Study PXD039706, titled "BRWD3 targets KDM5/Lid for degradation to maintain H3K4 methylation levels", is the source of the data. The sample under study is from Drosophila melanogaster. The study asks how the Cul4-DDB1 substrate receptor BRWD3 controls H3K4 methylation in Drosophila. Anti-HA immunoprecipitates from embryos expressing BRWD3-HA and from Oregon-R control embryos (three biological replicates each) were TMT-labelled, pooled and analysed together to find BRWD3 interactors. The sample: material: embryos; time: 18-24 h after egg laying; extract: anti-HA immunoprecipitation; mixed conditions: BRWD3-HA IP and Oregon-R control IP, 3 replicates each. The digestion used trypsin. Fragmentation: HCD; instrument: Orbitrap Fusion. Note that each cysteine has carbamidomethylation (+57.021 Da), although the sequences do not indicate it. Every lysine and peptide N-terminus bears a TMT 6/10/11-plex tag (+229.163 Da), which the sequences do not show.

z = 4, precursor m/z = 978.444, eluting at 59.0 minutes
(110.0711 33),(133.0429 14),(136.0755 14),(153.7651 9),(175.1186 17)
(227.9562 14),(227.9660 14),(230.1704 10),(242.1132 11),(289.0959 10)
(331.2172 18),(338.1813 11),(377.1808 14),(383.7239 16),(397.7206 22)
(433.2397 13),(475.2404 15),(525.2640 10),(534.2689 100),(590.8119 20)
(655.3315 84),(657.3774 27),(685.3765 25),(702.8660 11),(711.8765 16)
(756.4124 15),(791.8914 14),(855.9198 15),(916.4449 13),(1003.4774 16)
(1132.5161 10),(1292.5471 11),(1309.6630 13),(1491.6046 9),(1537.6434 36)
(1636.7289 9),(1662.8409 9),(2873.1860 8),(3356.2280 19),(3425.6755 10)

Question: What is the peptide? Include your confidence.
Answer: TPGATHASDIELCQCPSGYVGTSCESCAPLHYR
Conf.: high, 99%

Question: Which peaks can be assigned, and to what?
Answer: 534.27 = b(9)^2 | 655.33 = b(11)^2 | 1537.64 = y(13) | 110.07 = H immonium | 657.38 = b(5) | 685.38 = y(5) | 397.72 = b(6)^2 | 590.81 = b(10)^2 | 331.22 = b(1) | 175.12 = y(1) | 1003.48 = y(8) | 711.88 = b(12)^2 | 756.41 = y(6) | 475.24 = y(3) | 855.92 = b(14)^2 | 136.08 = Y immonium | 377.18 = internal GYVG | 133.04 = C(cam) immonium | 791.89 = b(13)^2 | 433.24 = b(7)^2 | 1309.66 = b(11) | 916.44 = y(7) | 1292.55 = y(10) | 242.11 = internal PSG | 702.87 = b(12)-H2O^2 | 338.18 = y(2) | 1132.52 = y(9) | 525.26 = b(9)-H2O^2 | 230.17 = whole tag | 289.10 = internal CQ | 1636.73 = y(14)

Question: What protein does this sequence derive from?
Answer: Terribly reduced optic lobes, isoform BD (trol, A0ACD4DAU3), residues 2589 to 2621.

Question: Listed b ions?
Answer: b1, b5, b6, b7, b9, b10, b11, b12, b13 and b14.

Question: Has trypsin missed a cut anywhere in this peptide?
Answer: Missed cleavages: none.

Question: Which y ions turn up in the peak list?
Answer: y1, y2, y3, y5, y6, y7, y8, y9, y10, y13 and y14.